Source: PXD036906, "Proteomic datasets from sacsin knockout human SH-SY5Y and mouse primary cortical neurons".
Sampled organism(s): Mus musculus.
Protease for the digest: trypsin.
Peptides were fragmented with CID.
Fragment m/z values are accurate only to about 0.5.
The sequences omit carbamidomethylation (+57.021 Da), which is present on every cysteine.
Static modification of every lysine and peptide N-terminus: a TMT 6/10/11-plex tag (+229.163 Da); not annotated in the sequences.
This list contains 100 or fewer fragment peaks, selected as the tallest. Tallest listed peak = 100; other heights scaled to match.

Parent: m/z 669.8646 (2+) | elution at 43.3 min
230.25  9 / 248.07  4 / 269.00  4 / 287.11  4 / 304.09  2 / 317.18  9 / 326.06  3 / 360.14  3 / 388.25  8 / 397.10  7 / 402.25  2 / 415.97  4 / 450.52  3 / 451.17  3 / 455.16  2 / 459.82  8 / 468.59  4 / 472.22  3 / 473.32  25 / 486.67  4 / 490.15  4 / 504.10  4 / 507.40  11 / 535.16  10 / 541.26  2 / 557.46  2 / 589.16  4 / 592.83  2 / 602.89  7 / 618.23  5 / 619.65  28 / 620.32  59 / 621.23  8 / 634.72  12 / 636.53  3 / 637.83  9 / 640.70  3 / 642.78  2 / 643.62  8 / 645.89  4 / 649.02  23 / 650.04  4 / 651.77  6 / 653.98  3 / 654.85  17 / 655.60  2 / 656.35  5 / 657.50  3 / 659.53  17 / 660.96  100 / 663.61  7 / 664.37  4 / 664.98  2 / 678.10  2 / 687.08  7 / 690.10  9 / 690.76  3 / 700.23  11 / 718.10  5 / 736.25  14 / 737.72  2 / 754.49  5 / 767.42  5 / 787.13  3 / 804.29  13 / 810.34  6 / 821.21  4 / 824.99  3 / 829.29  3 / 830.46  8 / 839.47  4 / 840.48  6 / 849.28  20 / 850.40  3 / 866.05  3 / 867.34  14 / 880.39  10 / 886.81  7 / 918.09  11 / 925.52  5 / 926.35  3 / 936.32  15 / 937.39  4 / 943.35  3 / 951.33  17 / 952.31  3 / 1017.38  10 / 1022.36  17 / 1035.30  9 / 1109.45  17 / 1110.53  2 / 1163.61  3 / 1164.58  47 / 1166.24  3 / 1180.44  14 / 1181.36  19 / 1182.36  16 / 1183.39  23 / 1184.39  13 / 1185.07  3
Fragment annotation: 304.09 y2+ +ER | 490.15 y4+ +SV | 690.10 y6+ +SI | 804.29 y7+ +N | 951.33 y8+ +F | 1022.36 y9+ +A | 317.18 b1+ +S | 535.16 b3+ +AF | 736.25 b5+ +NS | 849.28 b6+ +I | 936.32 b7+ +S | 1035.30 b8+ +V | 1164.58 b9+ +E | 1017.38 b8-H2O+ | 360.14 a2+ | 660.96 precursor-H2O++ | 850.40 b6+ M+1 | 937.39 b7+ M+1 | 952.31 y8+ M+1
Peptide candidates:
  SAFNSISVER [99%]
Modified residues: only the fixed ones
Calculated mass: 1337.7142 Da
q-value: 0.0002
Observed mass: 1337.715 Da